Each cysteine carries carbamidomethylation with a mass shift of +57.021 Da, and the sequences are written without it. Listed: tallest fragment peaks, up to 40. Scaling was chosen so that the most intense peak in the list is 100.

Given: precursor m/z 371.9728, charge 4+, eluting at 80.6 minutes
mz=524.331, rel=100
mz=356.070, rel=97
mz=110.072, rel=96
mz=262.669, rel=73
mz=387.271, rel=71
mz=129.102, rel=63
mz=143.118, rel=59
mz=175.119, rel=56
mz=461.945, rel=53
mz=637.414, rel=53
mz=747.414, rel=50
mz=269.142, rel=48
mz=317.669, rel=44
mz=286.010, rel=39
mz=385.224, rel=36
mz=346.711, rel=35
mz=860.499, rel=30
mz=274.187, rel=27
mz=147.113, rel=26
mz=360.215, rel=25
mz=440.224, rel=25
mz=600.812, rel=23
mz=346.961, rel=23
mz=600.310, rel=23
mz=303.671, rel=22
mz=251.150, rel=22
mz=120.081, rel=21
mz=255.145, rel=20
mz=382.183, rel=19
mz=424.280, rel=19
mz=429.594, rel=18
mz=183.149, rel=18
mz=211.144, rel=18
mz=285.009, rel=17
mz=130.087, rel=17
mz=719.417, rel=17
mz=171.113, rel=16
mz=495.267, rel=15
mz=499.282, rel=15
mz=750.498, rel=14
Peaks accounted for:
m/z 175.119: y1
m/z 274.187: y2
m/z 387.271: y3
m/z 524.331: y4
m/z 262.669: y4²⁺
m/z 637.414: y5
m/z 750.498: y6
m/z 424.280: y7²⁺
m/z 429.594: y11³⁺
m/z 461.945: y12³⁺
m/z 346.711: y12⁴⁺
m/z 171.113: a2
m/z 183.149: int PL-CO
m/z 211.144: int PL
m/z 251.150: int LH
m/z 440.224: int PDRA
m/z 110.072: imm H
m/z 346.961: y12⁴⁺ 13C
Rank 1: TPDRAPPLLHLVR
Reliability: almost certain
Mass error: -0.2 ppm
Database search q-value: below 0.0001
Protein: Tyrosine-protein phosphatase non-receptor type 5 (Ptpn5, P54830)
Position in protein: 440-452
Organism: Mus musculus
Neutral mass: 1483.862 Da
Order not shown by the fragments: D3-P6

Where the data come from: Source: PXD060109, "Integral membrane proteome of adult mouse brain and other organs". The sample was taken from Mus musculus. Conditions of this sample: genotype: wild type; material: forebrain; extract: integral membrane fraction (carbonate-extracted); time: adult. The digesting enzyme was trypsin.